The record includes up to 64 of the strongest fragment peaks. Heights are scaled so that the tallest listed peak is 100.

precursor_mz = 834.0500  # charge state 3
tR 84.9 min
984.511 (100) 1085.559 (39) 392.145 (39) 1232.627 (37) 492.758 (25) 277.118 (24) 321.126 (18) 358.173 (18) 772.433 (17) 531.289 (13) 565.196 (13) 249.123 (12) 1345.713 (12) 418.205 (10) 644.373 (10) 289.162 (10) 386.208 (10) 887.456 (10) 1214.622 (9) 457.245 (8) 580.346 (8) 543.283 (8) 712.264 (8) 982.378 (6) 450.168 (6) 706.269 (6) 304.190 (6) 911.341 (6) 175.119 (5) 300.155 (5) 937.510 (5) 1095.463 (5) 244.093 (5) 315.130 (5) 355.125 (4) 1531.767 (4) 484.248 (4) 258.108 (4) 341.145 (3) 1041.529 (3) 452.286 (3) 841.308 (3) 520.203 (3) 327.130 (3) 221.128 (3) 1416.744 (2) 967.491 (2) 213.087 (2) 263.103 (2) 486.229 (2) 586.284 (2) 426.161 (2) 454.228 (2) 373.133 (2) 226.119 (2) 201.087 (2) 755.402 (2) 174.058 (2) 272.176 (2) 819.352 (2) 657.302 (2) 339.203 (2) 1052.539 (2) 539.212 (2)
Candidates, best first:
- (+42.01)-MFEDFEQDALFTPDQLLENR (confidence 99%)
Modified residues: acetylation on the N-terminus
Calculated monoisotopic mass: 2499.1264 Da
Error: +0.7 ppm
Intensity explained: 82%
Cleavages seen: 19 of 19
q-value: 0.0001
From protein: Slr0650 protein (slr0650, Q55730)
Species: Synechocystis sp.
Residues whose order the peaks leave open: none
Ion assignments:
m/z 175.119: y1
m/z 289.162: y2
m/z 418.205: y3
m/z 531.289: y4
m/z 644.373: y5
m/z 772.433: y6
m/z 887.456: y7
m/z 984.511: y8
m/z 492.758: y8(2+)
m/z 1085.559: y9
m/z 543.283: y9(2+)
m/z 1232.627: y10
m/z 1345.713: y11
m/z 1416.744: y12
m/z 1531.767: y13
m/z 174.058: b1
m/z 321.126: b2
m/z 450.168: b3
m/z 565.196: b4
m/z 712.264: b5
m/z 841.308: b6
m/z 755.402: y6-17
m/z 967.491: y8-17
m/z 484.248: y8-17(2+)
m/z 1214.622: y10-18
m/z 213.087: int PD
m/z 221.128: int FT-28
m/z 244.093: int QD
m/z 249.123: int FT
m/z 258.108: int EQ
m/z 263.103: int DF
m/z 277.118: int FE
m/z 300.155: int DAL
m/z 315.130: int QDA
m/z 341.145: int PDQ
m/z 355.125: int EQD-18
m/z 373.133: int EQD
m/z 392.145: int FED
m/z 454.228: int PDQL
m/z 520.203: int DFEQ
m/z 539.212: int FEDF

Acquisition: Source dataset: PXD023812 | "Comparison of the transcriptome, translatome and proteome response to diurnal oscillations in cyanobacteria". Sample organism: Synechocystis sp. PCC 6803 substr. GT-I. Conditions of this sample: strain: PCC 6803 substrain GT-I; material: cells; medium: BG-11; setting: turbidostat photobioreactor, artificial day-night light regime, 7% CO2. Digest: trypsin. Instrument: Q Exactive HF, HCD.